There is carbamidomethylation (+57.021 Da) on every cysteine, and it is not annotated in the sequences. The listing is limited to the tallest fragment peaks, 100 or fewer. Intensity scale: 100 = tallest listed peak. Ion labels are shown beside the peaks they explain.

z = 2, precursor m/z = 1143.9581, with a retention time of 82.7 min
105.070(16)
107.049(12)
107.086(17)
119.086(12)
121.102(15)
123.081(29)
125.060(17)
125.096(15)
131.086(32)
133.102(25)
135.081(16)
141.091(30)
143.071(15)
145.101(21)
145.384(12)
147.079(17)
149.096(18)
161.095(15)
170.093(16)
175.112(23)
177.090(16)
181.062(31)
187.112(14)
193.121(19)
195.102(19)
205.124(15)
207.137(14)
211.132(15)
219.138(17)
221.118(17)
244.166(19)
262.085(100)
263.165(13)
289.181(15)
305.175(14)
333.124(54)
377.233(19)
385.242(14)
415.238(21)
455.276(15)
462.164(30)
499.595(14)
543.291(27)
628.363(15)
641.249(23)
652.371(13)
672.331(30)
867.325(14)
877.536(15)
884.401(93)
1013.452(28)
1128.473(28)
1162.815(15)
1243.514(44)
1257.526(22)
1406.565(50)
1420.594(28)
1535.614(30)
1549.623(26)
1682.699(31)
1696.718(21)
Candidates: unidentified

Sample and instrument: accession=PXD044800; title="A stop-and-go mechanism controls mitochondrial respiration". The biological source of the sample is Saccharomyces cerevisiae. Conditions of this sample: material: mitochondria. The proteins underwent trypsin digestion. Data acquired on Orbitrap Exploris 480.